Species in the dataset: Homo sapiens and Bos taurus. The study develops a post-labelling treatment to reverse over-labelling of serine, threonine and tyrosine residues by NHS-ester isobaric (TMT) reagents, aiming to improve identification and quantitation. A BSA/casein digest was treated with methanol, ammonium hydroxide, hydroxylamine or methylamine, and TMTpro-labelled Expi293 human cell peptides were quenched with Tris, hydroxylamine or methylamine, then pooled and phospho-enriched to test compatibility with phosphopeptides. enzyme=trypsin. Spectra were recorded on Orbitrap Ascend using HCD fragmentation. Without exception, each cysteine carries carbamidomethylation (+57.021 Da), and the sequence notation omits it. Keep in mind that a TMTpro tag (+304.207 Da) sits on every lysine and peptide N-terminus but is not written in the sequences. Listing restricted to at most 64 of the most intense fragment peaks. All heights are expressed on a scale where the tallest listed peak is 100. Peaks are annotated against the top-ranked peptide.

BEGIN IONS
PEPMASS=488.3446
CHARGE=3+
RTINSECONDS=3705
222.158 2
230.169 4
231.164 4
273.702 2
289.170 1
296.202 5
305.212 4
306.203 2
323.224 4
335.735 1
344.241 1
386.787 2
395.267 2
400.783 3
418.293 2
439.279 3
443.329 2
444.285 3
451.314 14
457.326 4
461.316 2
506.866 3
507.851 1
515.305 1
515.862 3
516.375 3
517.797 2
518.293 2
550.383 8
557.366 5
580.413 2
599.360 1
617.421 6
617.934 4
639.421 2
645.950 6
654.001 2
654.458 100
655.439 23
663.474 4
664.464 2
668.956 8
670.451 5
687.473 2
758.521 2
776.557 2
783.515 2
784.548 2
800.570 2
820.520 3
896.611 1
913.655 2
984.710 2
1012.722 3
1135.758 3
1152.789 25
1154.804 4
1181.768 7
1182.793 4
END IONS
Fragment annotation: {"y1": 451.31, "y2": 550.38, "b2-NH3": 557.37, "b3-NH3": 670.45, "b5^2+": 457.33, "tag ion": 305.21, "y3": 663.47, "b1^2+": 231.16, "b6": 1012.72, "b4^2+": 400.78, "b6^2+": 506.87, "b5": 913.66, "b4": 800.57, "y4": 776.56, "b3": 687.47, "b1": 461.32, "b5-NH3": 896.61, "b3^2+": 344.24, "b3-NH3^2+": 335.74}
Interpretation: RIILLVK
Estimated confidence: 60%
Observed mass: 1462.012 Da